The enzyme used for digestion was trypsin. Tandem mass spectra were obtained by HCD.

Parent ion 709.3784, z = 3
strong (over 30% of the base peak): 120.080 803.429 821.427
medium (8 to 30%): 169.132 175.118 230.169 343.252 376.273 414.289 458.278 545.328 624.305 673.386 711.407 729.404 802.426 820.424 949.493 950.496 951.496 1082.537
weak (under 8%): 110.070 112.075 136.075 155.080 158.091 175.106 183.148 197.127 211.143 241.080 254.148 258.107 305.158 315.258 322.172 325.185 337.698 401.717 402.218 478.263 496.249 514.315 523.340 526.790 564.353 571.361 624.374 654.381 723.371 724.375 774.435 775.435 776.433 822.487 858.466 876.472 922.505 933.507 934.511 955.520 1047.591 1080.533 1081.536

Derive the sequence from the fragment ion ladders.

Taking the precursor at m/z 709.3784 with its charge of 3+, we get a neutral mass of 2125.113 Da.

Stepping through the y ions from the C-terminus, beginning from water plus a proton (19.018):
y1 175.118: +156.100 = R
y? 496.249: +321.131 = an open gap
y? 624.305: +128.056 = a gap that may be Q, or A + G (this step gives no order)
y? 723.371: +99.066 = V
y? 820.424: +97.053 = P
y? 933.507: +113.083 = L/I
The gap from the last y ion to the whole peptide (MH+) is 1192.61, which corresponds to an open gap

In the b series, reading runs from the N-terminus and begins at a proton (1.007):
b1 343.252: +342.245 = L/I with the terminal +229.16
b2 414.289: +71.037 = A
b3 545.328: +131.039 = M
b4 673.386: +128.058 = Q
b5 802.426: +129.040 = E
b6 949.493: +147.067 = F
b7 1080.533: +131.040 = M

b 1080.533 plus y 933.507 differs from the neutral mass plus two protons by 113.09 = L/I

What the steps support is (tmt)-LAMQEFMLLPV[gap 128.056][gap 321.131]R; they leave the rest open. L = Leu or Ile.

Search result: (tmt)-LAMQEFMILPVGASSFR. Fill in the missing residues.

128.056: GA, 128.059 by calculation
321.131: SSF, 321.132 by calculation
Its calculated mass is 2125.127 Da, and the precursor gives 2125.113.

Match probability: 0.99
Identified fragments: y1 at 175.118, y4 at 496.249, y6 at 624.305, y7 at 723.371, y8 at 820.424, y9 at 933.507, b1 at 343.252, b2 at 414.289, b3 at 545.328, b4 at 673.386, b5 at 802.426, b6 at 949.493, b7 at 1080.533, y1-NH3 at 158.091, y2-NH3 at 305.158, a1 at 315.258, a5 at 774.435, internal-PVG at 254.148, internal-PVGA at 325.185, Imm-F at 120.080, tag ion at 230.169